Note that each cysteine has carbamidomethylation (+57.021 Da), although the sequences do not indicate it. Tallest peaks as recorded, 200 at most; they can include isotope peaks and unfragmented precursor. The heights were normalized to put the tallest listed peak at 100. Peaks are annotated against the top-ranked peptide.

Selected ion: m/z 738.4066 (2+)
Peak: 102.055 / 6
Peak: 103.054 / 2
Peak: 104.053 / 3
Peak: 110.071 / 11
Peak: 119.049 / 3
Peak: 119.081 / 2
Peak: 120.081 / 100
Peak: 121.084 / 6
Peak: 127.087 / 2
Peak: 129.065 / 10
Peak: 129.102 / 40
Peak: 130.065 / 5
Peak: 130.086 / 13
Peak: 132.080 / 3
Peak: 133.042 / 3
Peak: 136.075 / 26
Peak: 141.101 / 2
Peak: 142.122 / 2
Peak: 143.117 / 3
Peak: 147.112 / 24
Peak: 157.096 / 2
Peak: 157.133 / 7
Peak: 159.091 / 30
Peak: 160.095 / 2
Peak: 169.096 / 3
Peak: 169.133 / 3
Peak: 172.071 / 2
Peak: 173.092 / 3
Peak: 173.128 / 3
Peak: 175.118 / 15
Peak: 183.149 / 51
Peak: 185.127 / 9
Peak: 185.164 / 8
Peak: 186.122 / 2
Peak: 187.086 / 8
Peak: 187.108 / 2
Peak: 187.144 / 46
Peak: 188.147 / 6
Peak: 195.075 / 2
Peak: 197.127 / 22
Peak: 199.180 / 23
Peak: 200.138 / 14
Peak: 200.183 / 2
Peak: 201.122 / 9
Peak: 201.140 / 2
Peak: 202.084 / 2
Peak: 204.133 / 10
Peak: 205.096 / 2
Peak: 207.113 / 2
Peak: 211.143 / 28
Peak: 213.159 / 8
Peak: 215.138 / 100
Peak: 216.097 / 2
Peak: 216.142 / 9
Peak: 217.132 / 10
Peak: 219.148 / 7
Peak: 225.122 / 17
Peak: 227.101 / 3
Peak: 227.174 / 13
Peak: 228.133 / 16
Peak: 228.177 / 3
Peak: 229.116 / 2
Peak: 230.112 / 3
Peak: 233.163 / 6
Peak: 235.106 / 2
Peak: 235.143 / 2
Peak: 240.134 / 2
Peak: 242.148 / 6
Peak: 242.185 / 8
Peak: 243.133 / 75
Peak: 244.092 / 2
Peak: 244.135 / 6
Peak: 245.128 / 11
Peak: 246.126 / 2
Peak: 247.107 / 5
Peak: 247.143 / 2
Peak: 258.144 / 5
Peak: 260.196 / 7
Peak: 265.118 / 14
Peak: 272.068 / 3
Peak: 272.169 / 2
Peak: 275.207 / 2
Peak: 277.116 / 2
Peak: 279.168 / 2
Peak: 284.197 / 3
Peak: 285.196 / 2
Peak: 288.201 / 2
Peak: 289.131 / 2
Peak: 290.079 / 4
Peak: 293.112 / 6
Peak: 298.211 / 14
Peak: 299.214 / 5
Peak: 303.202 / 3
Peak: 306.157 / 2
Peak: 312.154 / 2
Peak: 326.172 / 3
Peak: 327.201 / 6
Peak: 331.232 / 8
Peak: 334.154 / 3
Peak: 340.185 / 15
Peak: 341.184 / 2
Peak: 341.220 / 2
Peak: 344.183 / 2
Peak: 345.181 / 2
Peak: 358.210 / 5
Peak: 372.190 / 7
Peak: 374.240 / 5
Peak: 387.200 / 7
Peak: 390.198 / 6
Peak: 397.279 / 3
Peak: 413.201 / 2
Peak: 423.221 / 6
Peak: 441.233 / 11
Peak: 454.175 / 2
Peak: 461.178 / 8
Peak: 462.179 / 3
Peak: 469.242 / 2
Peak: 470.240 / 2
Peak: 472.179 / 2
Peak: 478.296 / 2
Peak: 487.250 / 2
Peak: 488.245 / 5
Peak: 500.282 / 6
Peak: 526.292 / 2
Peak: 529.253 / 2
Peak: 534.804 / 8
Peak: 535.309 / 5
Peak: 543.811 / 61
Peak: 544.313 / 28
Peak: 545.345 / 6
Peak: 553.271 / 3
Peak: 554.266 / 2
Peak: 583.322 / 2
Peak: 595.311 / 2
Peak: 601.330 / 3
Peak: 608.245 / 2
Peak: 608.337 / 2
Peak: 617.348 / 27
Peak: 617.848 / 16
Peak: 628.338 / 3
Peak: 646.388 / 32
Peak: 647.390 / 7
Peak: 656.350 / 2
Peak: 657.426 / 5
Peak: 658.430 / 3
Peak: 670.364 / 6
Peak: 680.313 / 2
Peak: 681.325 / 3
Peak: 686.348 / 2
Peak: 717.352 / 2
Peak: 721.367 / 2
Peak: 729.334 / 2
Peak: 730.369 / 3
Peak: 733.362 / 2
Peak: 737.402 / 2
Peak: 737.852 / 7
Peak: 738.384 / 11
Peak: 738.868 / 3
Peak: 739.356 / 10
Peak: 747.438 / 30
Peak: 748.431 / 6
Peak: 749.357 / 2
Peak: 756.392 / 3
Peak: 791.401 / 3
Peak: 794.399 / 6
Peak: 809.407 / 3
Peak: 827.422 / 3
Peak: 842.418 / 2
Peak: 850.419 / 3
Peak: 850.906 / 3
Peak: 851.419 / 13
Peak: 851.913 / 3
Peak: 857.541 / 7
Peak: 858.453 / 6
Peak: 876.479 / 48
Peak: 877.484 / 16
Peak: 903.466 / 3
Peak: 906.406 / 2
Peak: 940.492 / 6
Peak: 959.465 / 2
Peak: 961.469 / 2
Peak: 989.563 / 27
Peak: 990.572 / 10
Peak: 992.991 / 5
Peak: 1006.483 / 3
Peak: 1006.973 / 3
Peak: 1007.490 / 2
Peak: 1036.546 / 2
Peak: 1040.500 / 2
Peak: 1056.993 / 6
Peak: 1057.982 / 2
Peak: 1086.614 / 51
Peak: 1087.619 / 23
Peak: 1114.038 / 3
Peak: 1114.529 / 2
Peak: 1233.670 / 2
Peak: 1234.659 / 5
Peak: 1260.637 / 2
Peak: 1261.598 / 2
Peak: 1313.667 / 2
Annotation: 147.112 [y1 +K]; 260.196 [y2 +I]; 331.232 [y3 +A]; 478.296 [y4 +F]; 646.388 [y6 +PA]; 747.438 [y7 +T]; 876.479 [y8 +E]; 989.563 [y9 +L]; 1086.614 [y10 +P]; 543.811 [y10 2+]; 617.348 [y11 2+ +F]; 243.133 [b2 +EI]; 390.198 [b3 +F]; 487.250 [b4 +P]; 129.102 [y1-H2O]; 130.086 [y1-NH3]; 242.185 [y2-H2O]; 534.804 [y10-H2O 2+]; 608.337 [y11-H2O 2+]; 225.122 [b2-H2O]; 372.190 [b3-H2O]; 469.242 [b4-H2O]; 102.055 [a1]; 215.138 [a2]; 141.101 [int PA-CO]; 157.133 [int AI-CO]; 169.096 [int PA]; 183.149 [int PL-CO]; 185.127 [int AI]; 211.143 [int PL]; 217.132 [int FP-CO]; 245.128 [int FP]; 326.172 [int LET-H2O]; 340.185 [int PLE]; 344.183 [int LET]; 358.210 [int IFP]; 387.200 [int PAFA]; 441.233 [int PLET]; 500.282 [int PAFAI]; 120.081 [immonium F]; 121.084 [immonium F isotope]; 216.142 [a2 isotope]; 244.135 [b2 isotope]; 535.309 [y10-H2O 2+ isotope]; 544.313 [y10 2+ isotope]; 617.848 [y11 2+ isotope]; 647.390 [y6 isotope]; 877.484 [y8 isotope]; 990.572 [y9 isotope]; 1087.619 [y10 isotope]
Peptide matches:
  EIFPLETPAFAIK (prob. 0.99)
Bonds covered: 10 of 12
From protein: GMP synthase [glutamine-hydrolyzing] (GMPS, P49915)
Protein positions: 53-65
Species: Homo sapiens
Neutral mass: 1474.799 Da
Order taken from the database: E1-I2, P8-A9

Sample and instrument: Source organism: Homo sapiens. Experimental condition: material: glioblastoma cell line cells. Fragmentation | HCD.